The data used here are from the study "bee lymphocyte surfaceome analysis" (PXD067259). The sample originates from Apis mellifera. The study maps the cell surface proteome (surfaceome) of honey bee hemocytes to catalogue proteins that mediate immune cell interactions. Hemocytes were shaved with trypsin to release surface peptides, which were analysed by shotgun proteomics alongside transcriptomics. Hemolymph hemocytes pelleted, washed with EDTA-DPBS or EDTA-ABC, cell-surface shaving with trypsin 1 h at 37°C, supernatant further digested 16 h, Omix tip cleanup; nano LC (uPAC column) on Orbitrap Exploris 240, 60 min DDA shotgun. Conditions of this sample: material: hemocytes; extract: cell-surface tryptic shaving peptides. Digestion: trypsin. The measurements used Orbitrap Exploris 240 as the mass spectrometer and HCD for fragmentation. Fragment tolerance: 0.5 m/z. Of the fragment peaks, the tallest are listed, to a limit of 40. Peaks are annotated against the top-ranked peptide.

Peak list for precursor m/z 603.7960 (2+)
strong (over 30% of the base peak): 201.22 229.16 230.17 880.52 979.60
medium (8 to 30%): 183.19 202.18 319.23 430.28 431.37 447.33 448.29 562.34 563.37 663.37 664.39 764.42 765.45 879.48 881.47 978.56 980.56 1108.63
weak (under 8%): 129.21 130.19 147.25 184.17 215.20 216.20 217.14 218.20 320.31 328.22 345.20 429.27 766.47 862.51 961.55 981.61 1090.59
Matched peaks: {"147.25": "y1 +K", "218.20": "y2 +A", "319.23": "y3 +T", "447.33": "y4 +Q", "562.34": "y5 +D", "663.37": "y6 +T", "764.42": "y7 +T", "879.48": "y8 +D", "978.56": "y9 +V", "229.16": "b2 +VE", "328.22": "b3 +V", "129.21": "y1-H2O", "130.19": "y1-NH3", "429.27": "y4-H2O", "430.28": "y4-NH3", "862.51": "y8-NH3", "1090.59": "y10-NH3", "201.22": "a2"}
Best candidate: VEVDTTDQTAK (prob. 99%)
Modifications: none; Elemental formula: C49H83N13O22; Bonds covered: 9 of 10; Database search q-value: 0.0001; Observed mass: 1205.577 Da